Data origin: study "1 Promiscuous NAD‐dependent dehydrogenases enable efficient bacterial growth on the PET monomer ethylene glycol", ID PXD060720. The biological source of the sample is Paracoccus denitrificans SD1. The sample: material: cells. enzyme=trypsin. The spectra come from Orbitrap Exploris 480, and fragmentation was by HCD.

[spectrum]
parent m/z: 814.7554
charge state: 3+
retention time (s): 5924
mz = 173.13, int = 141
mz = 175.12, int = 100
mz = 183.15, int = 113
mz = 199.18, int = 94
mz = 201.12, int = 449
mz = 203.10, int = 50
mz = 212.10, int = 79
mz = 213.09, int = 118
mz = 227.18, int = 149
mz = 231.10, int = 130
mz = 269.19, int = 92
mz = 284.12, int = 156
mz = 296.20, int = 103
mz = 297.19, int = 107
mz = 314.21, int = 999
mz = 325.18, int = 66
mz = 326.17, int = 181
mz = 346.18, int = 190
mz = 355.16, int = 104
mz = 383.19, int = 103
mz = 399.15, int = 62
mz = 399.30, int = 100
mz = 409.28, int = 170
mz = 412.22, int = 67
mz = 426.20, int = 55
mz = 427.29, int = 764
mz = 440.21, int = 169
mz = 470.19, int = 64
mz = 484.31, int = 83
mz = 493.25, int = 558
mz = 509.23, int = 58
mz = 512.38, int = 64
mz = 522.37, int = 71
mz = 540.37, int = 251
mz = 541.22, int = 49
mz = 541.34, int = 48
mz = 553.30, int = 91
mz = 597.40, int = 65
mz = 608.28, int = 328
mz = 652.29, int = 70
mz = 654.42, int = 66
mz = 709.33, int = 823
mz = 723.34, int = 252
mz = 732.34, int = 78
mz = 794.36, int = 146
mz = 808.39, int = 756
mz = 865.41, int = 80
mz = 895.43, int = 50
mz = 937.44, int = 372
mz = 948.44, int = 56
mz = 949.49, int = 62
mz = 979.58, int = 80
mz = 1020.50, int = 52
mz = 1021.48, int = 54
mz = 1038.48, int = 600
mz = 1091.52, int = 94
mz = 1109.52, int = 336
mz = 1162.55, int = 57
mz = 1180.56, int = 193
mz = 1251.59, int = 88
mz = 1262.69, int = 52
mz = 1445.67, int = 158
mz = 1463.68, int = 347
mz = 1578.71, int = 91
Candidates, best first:
* SLILIGGPIDPDAAATEVTDFGNR, probability 99%
Modified residues: none
Theoretical neutral mass: 2441.2438 Da
Share of listed intensity explained: 87%
Bonds covered: 19 of 23
Source protein: Polyhydroxyalkanoate depolymerase, intracellular (Pden_0957, A1B0M4)
Taxon: Paracoccus denitrificans
Measured neutral mass: 2441.244 Da
Order taken from the database: S1-L2, P8-I9, P11-D12, G22-N23
Assignments: 314.21 [b3]; 709.33 [y6]; 427.29 [b4]; 808.39 [y7]; 1038.48 [y9]; 493.25 [y4]; 201.12 [b2]; 937.44 [y8]; 1463.68 [y14]; 1109.52 [y10]; 608.28 [y5]; 723.34 [y14-H2O++]; 540.37 [b5]; 1180.56 [y11]; 346.18 [y3]; 326.17 [internal PID]; 409.28 [b4-H2O]; 1445.67 [y14-H2O]; 284.12 [internal PDA]; 227.18 [internal LI]; 173.13 [a2]; 231.10 [internal TE]; 213.09 [internal DP]; 355.16 [internal PDAA]; 383.19 [internal GPID]; 296.20 [b3-H2O]; 399.30 [a4]; 175.12 [y1]; 199.18 [internal LI-CO]; 1091.52 [y10-H2O]; 1578.71 [y15]; 1251.59 [y12]; 979.58 [b10]; 212.10 [internal GGP]; 732.34 [y14++]; 522.37 [b5-H2O]; 654.42 [b7]; 325.18 [internal IGGP]; 597.40 [b6]; 512.38 [a5]; 399.15 [internal DPDA]; 1162.55 [y11-H2O]; 426.20 [internal PDAAA]; 1262.69 [b13]; 203.10 [internal TE-CO]